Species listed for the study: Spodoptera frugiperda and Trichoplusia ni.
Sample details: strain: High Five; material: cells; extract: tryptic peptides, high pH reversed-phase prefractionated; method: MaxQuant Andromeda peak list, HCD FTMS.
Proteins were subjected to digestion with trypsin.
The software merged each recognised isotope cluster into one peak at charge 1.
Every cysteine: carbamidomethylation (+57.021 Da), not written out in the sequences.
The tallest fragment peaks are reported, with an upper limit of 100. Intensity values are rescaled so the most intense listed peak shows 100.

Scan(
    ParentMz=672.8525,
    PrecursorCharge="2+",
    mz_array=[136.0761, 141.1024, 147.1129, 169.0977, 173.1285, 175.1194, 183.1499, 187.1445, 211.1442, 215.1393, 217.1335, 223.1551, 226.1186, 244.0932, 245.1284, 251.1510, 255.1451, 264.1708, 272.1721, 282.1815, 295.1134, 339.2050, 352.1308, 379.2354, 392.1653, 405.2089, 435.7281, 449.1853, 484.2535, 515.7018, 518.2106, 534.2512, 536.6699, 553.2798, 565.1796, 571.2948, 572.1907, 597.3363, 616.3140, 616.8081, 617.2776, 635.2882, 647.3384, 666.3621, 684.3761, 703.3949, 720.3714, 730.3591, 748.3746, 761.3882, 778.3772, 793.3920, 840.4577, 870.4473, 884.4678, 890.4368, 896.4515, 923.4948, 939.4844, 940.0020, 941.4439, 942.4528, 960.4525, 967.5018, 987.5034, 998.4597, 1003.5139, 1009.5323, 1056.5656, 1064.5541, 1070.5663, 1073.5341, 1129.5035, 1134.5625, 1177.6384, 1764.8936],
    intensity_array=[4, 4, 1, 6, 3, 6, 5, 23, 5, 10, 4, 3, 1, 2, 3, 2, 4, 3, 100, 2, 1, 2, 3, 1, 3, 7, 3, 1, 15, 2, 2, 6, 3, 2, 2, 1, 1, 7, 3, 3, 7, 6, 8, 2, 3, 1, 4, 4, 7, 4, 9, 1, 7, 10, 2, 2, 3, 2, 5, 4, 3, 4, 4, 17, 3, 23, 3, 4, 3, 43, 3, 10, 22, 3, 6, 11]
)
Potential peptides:
1) IPFM(ox)GSVPIDPR | strong
Modified residues: oxidation on M4
Molecular formula: C61H97N15O17S
Precursor mass error: -0.2 ppm
Cleavages seen: 7 of 11
Residues the ladder does not order: G5-V7, P8-D10
What each peak is: 175.1194 (y1); 183.1499 (a2); 211.1442 (b2); 255.1451 (y2-NH3); 272.1721 (y2); 352.1308 (int. FM(ox)G); 392.1653 (int. PFM(ox)); 449.1853 (int. PFM(ox)G); 597.3363 (y5); 616.3140 (y11 2+); 635.2882 (int. PFM(ox)GSV); 684.3761 (b7-CH4SO); 720.3714 (a7); 730.3591 (b7-H2O); 748.3746 (b7); 840.4577 (y8); 923.4948 (y9-CH4SO); 987.5034 (y9); 1009.5323 (b10-CH4SO); 1070.5663 (y10-CH4SO); 1073.5341 (b10); 1134.5625 (y10)